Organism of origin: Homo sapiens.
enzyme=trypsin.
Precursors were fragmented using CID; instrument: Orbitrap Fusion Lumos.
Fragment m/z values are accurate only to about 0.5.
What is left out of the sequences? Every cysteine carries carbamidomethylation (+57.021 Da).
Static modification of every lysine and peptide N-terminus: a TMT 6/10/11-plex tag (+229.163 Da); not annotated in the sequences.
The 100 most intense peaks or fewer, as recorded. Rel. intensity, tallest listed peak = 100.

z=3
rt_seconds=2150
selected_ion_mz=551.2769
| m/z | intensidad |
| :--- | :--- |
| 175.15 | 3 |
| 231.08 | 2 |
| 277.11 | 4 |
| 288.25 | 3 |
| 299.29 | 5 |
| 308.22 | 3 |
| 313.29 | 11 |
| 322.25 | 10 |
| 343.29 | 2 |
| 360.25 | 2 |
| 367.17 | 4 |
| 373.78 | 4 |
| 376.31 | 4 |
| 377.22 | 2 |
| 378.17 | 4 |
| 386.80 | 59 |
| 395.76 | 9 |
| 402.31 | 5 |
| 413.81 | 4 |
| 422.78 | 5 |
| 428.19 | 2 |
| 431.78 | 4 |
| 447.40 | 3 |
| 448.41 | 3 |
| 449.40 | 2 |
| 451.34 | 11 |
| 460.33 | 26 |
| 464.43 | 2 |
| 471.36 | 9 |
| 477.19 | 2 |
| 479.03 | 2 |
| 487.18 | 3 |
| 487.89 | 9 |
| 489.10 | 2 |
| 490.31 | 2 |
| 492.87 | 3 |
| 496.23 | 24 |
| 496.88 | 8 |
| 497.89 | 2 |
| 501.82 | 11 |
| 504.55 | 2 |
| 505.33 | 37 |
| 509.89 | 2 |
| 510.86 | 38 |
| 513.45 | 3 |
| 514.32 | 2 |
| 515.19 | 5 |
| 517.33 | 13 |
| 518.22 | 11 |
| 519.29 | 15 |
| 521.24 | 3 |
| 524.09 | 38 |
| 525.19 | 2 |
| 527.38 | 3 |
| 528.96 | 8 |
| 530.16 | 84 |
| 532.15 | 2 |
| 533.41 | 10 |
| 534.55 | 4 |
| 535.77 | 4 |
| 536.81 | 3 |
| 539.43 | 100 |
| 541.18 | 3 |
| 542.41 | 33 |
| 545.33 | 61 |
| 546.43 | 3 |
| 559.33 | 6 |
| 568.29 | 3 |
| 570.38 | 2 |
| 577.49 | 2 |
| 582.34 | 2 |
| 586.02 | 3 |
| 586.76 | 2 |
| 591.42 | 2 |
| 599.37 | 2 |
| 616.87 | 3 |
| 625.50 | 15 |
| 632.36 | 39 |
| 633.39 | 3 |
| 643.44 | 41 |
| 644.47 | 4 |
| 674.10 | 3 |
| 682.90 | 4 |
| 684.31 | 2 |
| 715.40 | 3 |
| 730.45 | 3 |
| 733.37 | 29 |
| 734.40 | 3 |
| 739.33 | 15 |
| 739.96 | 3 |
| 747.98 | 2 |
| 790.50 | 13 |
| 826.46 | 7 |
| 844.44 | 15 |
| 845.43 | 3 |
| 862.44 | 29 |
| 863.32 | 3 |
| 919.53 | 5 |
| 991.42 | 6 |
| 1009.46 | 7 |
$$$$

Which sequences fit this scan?
LQATM[Oxidation]ETDDNIR
Confidence: 0.99

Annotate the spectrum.
175.15 [y1], 288.25 [y2], 322.25 [b4^2+], 343.29 [b1], 395.76 [b5^2+], 402.31 [y3], 431.78 [y7^2+], 451.34 [b6-18^2+], 460.33 [b6^2+], 471.36 [b2], 496.23 [y8-18^2+], 501.82 [b7-18^2+], 505.33 [y8^2+], 510.86 [b7^2+], 517.33 [y4], 542.41 [b3], 545.33 [precursor-18^3+], 568.29 [b8^2+], 632.36 [y5], 633.39 [y5 isotope], 643.44 [b4], 644.47 [b4 isotope], 682.90 [b10^2+], 733.37 [y6], 734.40 [y6 isotope], 739.33 [b11^2+], 790.50 [b5], 844.44 [y7-18], 862.44 [y7], 863.32 [y7 isotope], 919.53 [b6], 1009.46 [y8]

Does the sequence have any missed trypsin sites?
It has none.